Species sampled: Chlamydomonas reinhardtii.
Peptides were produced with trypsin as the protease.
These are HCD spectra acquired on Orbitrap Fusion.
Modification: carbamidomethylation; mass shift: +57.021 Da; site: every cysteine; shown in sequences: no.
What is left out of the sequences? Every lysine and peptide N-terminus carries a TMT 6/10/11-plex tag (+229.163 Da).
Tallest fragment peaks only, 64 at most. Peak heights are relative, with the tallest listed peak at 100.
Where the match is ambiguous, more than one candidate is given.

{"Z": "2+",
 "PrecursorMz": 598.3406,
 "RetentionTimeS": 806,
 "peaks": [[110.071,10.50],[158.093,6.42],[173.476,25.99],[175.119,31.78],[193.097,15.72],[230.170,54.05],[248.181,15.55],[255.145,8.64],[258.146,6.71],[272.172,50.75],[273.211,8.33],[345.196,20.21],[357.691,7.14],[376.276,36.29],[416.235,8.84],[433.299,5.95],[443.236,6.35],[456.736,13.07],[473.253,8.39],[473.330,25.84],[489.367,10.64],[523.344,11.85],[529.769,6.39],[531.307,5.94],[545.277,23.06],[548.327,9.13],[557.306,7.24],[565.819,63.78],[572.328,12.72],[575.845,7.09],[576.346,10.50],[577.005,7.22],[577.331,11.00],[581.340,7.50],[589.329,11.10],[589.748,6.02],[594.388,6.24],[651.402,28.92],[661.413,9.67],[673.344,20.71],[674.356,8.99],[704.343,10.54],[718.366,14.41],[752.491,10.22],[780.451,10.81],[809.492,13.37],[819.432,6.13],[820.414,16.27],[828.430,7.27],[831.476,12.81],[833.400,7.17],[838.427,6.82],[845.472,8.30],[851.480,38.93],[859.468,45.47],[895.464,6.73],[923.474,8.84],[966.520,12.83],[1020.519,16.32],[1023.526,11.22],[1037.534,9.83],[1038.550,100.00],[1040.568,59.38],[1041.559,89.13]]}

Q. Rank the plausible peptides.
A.
  DAEGAFK, 99%

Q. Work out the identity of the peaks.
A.
y1 376.276
y2 523.344
y3 594.388
y4 651.402
y5 780.451
y6 851.480
b1 345.196
b2 416.235
b3 545.277
b5 673.344
b6 820.414
parent-H2O++ 589.329
cleaved tag 230.170

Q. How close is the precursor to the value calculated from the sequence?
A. Error +1.3 ppm vs. calculated m/z 598.3398.

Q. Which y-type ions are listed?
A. y1, y2, y3, y4, y5 and y6.

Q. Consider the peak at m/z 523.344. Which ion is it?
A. Identity of m/z 523.344: y2 - the last 2 residues (FK), charge 1+.